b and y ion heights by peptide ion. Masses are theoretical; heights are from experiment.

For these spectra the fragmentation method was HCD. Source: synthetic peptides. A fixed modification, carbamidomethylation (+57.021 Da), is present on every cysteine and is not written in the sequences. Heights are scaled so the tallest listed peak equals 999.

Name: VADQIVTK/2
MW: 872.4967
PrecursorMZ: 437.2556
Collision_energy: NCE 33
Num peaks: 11
147.1128 120 y1
171.1128 280 b2
248.1605 430 y2
286.1397 60 b3
347.2289 430 y3
414.1983 70 b4
460.3130 170 y4
527.2824 150 b5
588.3715 170 y5
703.3985 749 y6
774.4356 999 y7

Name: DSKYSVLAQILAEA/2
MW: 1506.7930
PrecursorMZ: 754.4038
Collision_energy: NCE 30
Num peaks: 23
203.0663 37 b2
219.0975 296 y2
290.1347 296 y3
331.1612 74 b3
397.2082 130 b7++
403.2187 148 y4
432.7267 351 b8++
494.2245 111 b4
496.7560 703 b9++
516.3028 74 y5
553.2980 500 b10++
581.2566 74 b5
609.8401 92 b11++
644.3614 37 y6
645.3586 37 b12++
680.3250 278 b6
793.4091 351 b7
828.4825 55 y8
864.4462 259 b8
992.5048 999 b9
1105.5887 555 b10
1218.6729 111 b11
1289.7100 74 b12

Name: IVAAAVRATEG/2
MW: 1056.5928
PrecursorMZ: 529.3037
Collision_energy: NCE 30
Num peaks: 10
213.1598 360 b2
284.1969 110 b3
355.2340 30 b4
426.2711 10 b5
533.2678 50 y5
632.3362 100 y6
703.3734 190 y7
774.4105 220 y8
845.4476 999 y9
944.5160 80 y10

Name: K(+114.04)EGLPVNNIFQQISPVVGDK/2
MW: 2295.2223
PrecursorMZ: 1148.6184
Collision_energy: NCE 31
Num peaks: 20
319.1612 440 y3
372.1878 180 b2
418.2296 400 y4
429.2092 200 b3
542.2933 999 b4
614.3508 949 y6
701.3828 889 y7
738.4145 150 b6
814.4669 340 y8
877.9754 100 y16++
942.5255 290 y9
966.5003 130 b8
1070.5841 240 y10
1079.5844 130 b9
1217.6525 599 y11
1330.7366 170 y12
1444.7794 220 y13
1558.8224 230 y14
1595.8540 100 b13
1754.9436 709 y16

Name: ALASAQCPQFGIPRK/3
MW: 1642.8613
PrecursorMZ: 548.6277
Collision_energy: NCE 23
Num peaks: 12
185.1284 240 b2
256.1656 60 b3
343.1976 20 b4
400.2667 30 y3
471.7796 20 y8++
551.7949 50 y9++
570.3722 20 y5
615.8242 90 y10++
651.3428 120 y11++
694.8588 380 y12++
730.3774 999 y13++
942.5519 20 y8

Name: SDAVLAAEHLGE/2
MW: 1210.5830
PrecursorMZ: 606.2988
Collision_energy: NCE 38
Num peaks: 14
148.0604 30 y1
203.0663 599 b2
205.0819 20 y2
274.1034 999 b3
318.1660 20 y3
373.1718 140 b4
455.2249 230 y4
486.2558 20 b5
504.2614 20 b10++
584.2675 40 y5
655.3046 80 y6
726.3417 130 y7
839.4258 120 y8
938.4942 20 y9

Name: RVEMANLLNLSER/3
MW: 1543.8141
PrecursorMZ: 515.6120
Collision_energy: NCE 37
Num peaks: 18
175.1190 190 y1
256.1768 10 b2
294.1521 20 b5++
304.1616 40 y2
385.2194 170 b3
391.1936 210 y3
407.7156 30 b7++
504.2776 200 y4
516.2599 240 b4
587.2970 230 b5
618.3206 889 y5
701.3399 999 b6
731.4046 310 y6
814.4240 290 b7
844.4887 30 y7
927.5081 30 b8
958.5316 10 y8
1041.5510 30 b9

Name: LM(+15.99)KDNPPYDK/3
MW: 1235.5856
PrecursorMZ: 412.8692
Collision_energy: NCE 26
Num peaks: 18
147.1128 120 y1
261.1267 130 b2
261.6316 30 y4++
262.1397 250 y2
309.6494 50 b5++
310.1579 519 y5++
358.1758 130 b6++
425.2031 210 y3
488.7404 110 y8++
504.2487 170 b4
522.2559 999 y4
545.7473 20 b9++
562.2581 420 y9++
618.2916 260 b5
619.3086 460 y5
715.3444 40 b6
733.3515 40 y6
848.3785 100 y7

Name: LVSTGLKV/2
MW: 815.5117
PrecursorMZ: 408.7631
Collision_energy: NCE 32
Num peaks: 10
118.0863 50 y1
213.1598 290 b2
246.1812 589 y2
300.1918 20 b3
359.2653 60 y3
416.2867 160 y4
458.2609 40 b5
517.3344 120 y5
604.3665 999 y6
703.4349 210 y7

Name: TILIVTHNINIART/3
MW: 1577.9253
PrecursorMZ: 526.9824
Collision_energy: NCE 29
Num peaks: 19
120.0655 30 y1
215.1390 320 b2
276.1666 20 y2
328.2231 90 b3
347.2037 40 y3
441.3072 10 b4
460.2878 30 y4
469.7620 170 y8++
520.2858 230 y9++
569.8200 360 y10++
574.3307 100 y5
626.3621 310 y11++
682.9041 999 y12++
687.4148 50 y6
739.4461 10 y13++
801.4577 120 y7
938.5167 70 y8
1039.5643 80 y9
1138.6327 40 y10

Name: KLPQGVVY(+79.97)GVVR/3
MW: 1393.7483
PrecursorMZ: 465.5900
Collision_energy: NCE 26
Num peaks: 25
175.1190 120 y1
234.1525 30 b4++
242.1863 60 b2
262.6632 60 b5++
274.1874 150 y2
312.1974 70 b6++
337.1571 40 y5++
361.7316 10 b7++
373.2558 60 y3
386.6913 929 y6++
430.2773 500 y4
436.2255 40 y7++
464.7362 10 y8++
467.2976 60 b4
483.2464 30 b8++
524.3191 380 b5
528.7655 10 y9++
577.2919 290 y10++
623.3875 500 b6
673.3069 999 y5
722.4559 210 b7
772.3753 639 y6
871.4437 20 y7
928.4652 80 y8
1022.5071 30 b9

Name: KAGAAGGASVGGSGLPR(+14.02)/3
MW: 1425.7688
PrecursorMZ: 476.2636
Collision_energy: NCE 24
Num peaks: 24
272.1661 80 y5++
286.1874 170 y2
292.6612 20 b8++
300.6768 20 y6++
329.1876 30 y7++
336.1772 100 b9++
378.7218 50 y8++
385.7114 20 b10++
399.2714 50 y3
414.2221 60 b11++
442.7329 20 b12++
456.2929 300 y4
486.2489 20 b13++
513.2780 50 b7
543.3250 150 y5
584.3151 160 b8
600.3464 370 y6
657.3679 999 y7
671.3471 519 b9
756.4363 60 y8
770.4155 220 b10
827.4370 60 b11
884.4584 40 b12
1028.5120 10 b14